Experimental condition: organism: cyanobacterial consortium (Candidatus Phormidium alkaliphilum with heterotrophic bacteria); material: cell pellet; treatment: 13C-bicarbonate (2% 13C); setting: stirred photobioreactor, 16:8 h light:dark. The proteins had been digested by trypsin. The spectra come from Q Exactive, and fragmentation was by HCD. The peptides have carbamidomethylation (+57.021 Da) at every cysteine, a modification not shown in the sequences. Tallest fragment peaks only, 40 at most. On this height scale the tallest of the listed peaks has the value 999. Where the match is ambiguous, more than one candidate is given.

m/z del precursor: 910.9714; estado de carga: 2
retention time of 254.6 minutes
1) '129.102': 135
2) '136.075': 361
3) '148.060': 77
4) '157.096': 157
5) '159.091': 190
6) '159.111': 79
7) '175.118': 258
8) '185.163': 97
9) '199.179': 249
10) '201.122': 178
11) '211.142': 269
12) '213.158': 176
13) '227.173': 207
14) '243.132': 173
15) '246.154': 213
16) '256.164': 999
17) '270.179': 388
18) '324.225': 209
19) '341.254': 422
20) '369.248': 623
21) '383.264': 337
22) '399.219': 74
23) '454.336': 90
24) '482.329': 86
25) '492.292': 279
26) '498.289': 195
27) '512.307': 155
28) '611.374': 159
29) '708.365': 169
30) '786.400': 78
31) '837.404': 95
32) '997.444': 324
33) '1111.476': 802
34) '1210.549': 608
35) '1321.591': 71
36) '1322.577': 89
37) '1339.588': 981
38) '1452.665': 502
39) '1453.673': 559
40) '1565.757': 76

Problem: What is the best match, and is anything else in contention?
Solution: IGVLVEVNCETDFVAR
Chance of being right: 0.90

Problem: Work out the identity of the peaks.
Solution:
175.12  y1
246.15  y2
492.29  y4
708.37  y6
837.40  y7
997.44  y8
1111.48  y9
1210.55  y10
1339.59  y11
270.18  b3
383.26  b4
482.33  b5
611.37  b6
1321.59  y11-H2O
1322.58  y11-NH3
454.34  a5
129.10  int. GV-CO
157.10  int. GV
185.16  int. VL-CO
213.16  int. VL
369.25  int. GVLV

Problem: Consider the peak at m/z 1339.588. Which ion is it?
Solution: m/z 1339.588 is assigned as y11, that is, the last 11 residues (EVNCETDFVAR), charge 1+.

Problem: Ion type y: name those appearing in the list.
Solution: y1, y2, y4, y6, y7, y8, y9, y10 and y11.